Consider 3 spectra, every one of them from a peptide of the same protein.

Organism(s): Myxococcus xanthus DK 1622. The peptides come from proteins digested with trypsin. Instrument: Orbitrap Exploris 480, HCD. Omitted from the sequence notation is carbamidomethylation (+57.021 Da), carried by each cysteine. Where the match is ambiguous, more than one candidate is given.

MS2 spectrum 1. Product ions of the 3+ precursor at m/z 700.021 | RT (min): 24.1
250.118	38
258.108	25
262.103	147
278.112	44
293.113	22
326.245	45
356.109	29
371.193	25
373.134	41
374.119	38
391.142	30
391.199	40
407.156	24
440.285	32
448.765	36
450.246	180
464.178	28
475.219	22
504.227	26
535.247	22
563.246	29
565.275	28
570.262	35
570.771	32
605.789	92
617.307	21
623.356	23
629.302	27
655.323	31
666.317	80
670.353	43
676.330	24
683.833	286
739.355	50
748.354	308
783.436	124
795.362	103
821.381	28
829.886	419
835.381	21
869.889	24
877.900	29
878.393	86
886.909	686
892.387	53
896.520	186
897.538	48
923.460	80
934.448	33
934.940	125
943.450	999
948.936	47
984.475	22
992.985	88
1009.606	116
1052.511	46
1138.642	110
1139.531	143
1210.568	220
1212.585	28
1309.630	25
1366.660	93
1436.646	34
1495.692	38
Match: LVINYEGVASEKETDGAFR
Match confidence: firm, 99%
Annotation:
m/z 943.450: y17++
m/z 886.909: y16++
m/z 829.886: y15++
m/z 748.354: y14++
m/z 683.833: y13++
m/z 1210.568: y11
m/z 450.246: y4
m/z 1139.531: y10
m/z 934.940: y17-NH3++
m/z 795.362: y7
m/z 1366.660: y13
m/z 605.789: y11++
m/z 992.985: y18++
m/z 878.393: y16-NH3++
m/z 923.460: y8
m/z 666.317: y6
m/z 739.355: y14-H2O++
m/z 1052.511: y9
m/z 326.245: b3
m/z 278.112: int. NY
m/z 391.199: int. INY
m/z 1495.692: y14
m/z 250.118: int. NY-CO
m/z 934.448: y17-H2O++
m/z 440.285: b4
m/z 655.323: y12++
m/z 877.900: y16-H2O++
m/z 464.178: int. NYEG
m/z 821.381: y15-NH3++
m/z 565.275: y5
m/z 629.302: y17+++
m/z 1309.630: y12
m/z 407.156: int. NYE
m/z 293.113: int. YE
m/z 984.475: y18-NH3++

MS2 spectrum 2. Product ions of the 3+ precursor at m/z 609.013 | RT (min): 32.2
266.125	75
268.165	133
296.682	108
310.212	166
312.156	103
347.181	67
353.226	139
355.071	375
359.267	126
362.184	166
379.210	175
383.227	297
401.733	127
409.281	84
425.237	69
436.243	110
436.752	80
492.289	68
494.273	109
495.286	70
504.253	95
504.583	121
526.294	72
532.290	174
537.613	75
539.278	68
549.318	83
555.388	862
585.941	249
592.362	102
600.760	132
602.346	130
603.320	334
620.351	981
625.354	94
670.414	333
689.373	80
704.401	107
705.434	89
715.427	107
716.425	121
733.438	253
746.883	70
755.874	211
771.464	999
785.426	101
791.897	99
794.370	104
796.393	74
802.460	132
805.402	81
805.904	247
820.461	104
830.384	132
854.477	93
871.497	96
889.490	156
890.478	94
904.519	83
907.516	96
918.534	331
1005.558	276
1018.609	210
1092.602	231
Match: QHLIGALSSFTDPVLVK
Match confidence: firm, 99%
Annotation:
m/z 771.464: y7
m/z 620.351: b6
m/z 555.388: y5
m/z 603.320: b6-NH3
m/z 670.414: y6
m/z 918.534: y8
m/z 1005.558: y9
m/z 733.438: b7
m/z 1092.602: y10
m/z 379.210: b3
m/z 532.290: b5-NH3
m/z 362.184: b3-NH3
m/z 310.212: int. PVL
m/z 889.490: b9-H2O
m/z 802.460: b8-H2O
m/z 602.346: b6-H2O
m/z 401.733: b8-H2O++
m/z 359.267: y3
m/z 494.273: y9-H2O++
m/z 715.427: b7-H2O
m/z 820.461: b8
m/z 312.156: int. DPV
m/z 592.362: a6
m/z 907.516: b9
m/z 890.478: b9-NH3
m/z 409.281: int. PVLV
m/z 549.318: b5
m/z 266.125: b2
m/z 492.289: b4

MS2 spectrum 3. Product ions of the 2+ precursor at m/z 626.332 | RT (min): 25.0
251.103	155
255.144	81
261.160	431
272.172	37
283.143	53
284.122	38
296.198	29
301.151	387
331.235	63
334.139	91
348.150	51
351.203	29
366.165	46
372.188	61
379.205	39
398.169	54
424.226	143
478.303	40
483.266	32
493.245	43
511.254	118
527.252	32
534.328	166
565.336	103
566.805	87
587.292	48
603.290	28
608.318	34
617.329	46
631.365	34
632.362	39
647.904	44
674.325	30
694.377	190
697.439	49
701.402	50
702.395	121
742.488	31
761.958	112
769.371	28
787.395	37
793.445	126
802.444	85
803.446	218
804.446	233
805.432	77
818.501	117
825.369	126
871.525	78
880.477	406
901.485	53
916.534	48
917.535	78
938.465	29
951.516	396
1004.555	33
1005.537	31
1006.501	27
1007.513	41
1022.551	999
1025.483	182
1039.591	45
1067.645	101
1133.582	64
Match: TQAASVESFLAK
Match confidence: firm, 99%
Annotation:
m/z 1022.551: y10
m/z 261.160: int. FL
m/z 880.477: y8
m/z 951.516: y9
m/z 301.151: b3
m/z 694.377: y6
m/z 793.445: y7
m/z 565.336: y5
m/z 566.805: y11-H2O++
m/z 1133.582: y11-NH3
m/z 331.235: y3
m/z 372.188: b4
m/z 283.143: b3-H2O
m/z 617.329: prec-H2O++
m/z 478.303: y4
m/z 284.122: b3-NH3

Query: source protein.
Aminopeptidase (MXAN_7158, Q1CWF2).

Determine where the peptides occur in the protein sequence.
LVINYEGVASEKETDGAFR (139-157), QHLIGALSSFTDPVLVK (766-782), TQAASVESFLAK (893-904).

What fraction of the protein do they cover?
5%, that is 48 of 917 residues.